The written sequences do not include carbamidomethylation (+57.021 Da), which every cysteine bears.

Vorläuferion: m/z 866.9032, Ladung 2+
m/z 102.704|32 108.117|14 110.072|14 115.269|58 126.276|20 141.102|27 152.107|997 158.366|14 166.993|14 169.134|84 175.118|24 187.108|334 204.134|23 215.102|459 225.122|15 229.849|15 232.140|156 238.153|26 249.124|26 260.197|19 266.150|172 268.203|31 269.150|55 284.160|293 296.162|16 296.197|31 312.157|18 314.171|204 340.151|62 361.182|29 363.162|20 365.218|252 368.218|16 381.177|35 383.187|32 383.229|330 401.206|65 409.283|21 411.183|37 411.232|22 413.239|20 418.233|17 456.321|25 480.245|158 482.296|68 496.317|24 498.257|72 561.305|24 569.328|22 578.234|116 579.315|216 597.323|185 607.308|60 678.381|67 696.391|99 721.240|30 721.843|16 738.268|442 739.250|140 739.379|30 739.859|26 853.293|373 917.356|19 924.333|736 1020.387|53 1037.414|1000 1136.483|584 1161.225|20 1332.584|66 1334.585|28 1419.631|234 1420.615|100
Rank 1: DVVSK(+68.03)VIADCGCEGR
P(correct): 99%
Elemental formula: C70H117N21O26S2 | Mass error: -0.1 ppm | Explained intensity: 73% | Bonds covered: 12 of 14 | Observed mass: 1731.792 Da | Order not fixed by the main ion series: D1-V2, G11-C12
Assignments:
175.12 y(1)
187.11 a(2)
215.10 b(2)
232.14 y(2)
266.15 internal-SK(+68.03)-H2O
268.20 internal-K(+68.03)V-CO
284.16 internal-SK(+68.03)
296.16 b(3)-H2O
296.20 internal-K(+68.03)V
314.17 b(3)
361.18 y(3)
365.22 internal-VSK(+68.03)-H2O
383.19 b(4)-H2O
383.23 internal-VSK(+68.03)
401.21 b(4)
409.28 internal-K(+68.03)VI
482.30 internal-VVSK(+68.03)
569.33 a(5)
578.23 y(5)
579.32 b(5)-H2O
597.32 b(5)
678.38 b(6)-H2O
696.39 b(6)
721.24 y(6)-NH3
738.27 y(6)
853.29 y(7)
924.33 y(8)
1020.39 y(9)-NH3
1037.41 y(9)
1136.48 y(10)
1419.63 y(12)

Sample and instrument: Organism: Escherichia coli. Whole-cell protein digested with trypsin; crotonyl-lysine peptides enriched with anti-crotonyl resin; nanoLC on a 15 cm C18 column with a 40 min gradient; NSI Q Exactive Plus MS/MS. Sample details: material: whole-cell protein; genotype: wild type; extract: crotonyl-lysine peptide enrichment. Protein cleavage by trypsin. Dissociation method: HCD.